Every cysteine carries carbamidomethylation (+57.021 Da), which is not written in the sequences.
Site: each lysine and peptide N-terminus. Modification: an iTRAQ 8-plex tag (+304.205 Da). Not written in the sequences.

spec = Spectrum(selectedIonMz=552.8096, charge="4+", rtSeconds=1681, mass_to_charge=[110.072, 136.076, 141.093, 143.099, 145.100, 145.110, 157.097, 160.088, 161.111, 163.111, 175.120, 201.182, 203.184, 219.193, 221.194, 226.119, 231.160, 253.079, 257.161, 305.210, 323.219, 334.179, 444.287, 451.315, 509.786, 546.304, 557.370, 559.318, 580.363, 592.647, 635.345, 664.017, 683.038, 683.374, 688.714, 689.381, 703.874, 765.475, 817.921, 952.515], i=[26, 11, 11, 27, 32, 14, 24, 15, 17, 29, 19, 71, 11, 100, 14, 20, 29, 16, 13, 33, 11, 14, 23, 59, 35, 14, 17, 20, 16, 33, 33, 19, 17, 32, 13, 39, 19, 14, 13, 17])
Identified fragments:
y1 451.315
y2 580.363
y6²⁺ 546.304
y9²⁺ 703.874
y11²⁺ 817.921
b1²⁺ 231.160
b6²⁺ 509.786
b7²⁺ 559.318
b2-NH3 557.370
cleaved tag 305.210
Leading candidate: RIPMSEVPREEEK
Estimated probability: 99%
Molecular formula: C81[13C]14H162N26[15N]2O29S
Precursor error: -4.6 ppm
Explained intensity: 26%
Bonds covered: 7 of 12
Protein match: Phospholipid/glycerol acyltransferase domain-containing protein (C7M84_010038, A0A423T5G3)
Position in protein: 262-274
Observed mass: 2207.209 Da
Stretches of unproven order: P3-M4, S5-E6, P8-E11

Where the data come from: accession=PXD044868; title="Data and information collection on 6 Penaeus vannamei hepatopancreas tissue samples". The analysed material came from Penaeus vannamei. Hepatopancreas protein extraction, iTRAQ labelling of pooled subgroups (3 per group), LC-MS/MS on a Q Exactive HF. The sample: material: hepatopancreas; treatment: white spot syndrome virus infection; time: 12 h post infection. Cleaved with trypsin. Mass spectrometer: Q Exactive HF.